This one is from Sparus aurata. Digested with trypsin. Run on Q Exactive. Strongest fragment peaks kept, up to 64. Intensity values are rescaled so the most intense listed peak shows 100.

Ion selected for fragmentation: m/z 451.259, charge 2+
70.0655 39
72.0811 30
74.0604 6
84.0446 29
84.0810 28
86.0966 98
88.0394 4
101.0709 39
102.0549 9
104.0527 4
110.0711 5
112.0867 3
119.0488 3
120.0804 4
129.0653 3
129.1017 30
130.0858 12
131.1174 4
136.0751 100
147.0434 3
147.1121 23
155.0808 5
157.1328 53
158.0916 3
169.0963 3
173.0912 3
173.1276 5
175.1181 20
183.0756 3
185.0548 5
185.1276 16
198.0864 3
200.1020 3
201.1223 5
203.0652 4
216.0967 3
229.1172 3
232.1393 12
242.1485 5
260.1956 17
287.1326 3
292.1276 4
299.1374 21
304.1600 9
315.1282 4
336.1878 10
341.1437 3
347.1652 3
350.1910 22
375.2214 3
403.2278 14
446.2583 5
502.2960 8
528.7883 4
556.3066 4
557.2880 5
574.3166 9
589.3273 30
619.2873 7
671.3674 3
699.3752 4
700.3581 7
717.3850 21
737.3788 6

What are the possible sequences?
ALQSVVER (near certain)

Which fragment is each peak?
imm V 72.0811; imm E-H2O 84.0446; imm L/I 86.0966; imm Q 101.0709; imm E 102.0549; imm R-NH3 112.0867; a2+ 157.1328; y1-NH3+ 158.0916; y1+ 175.1181; b2+ 185.1276; y2-NH3+ 287.1326; y2+ 304.1600; y6-H2O++ 350.1910; y3+ 403.2278; y4+ 502.2960; y5+ 589.3273; y6-H2O+ 699.3752; y6-NH3+ 700.3581; y6+ 717.3850

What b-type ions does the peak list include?
b2.

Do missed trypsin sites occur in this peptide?
It has none.

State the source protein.
Pyridoxal phosphate homeostasis protein (PLPBP, A0A671TTM1), residues 13 to 20.

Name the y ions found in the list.
y1, y2, y3, y4, y5 and y6.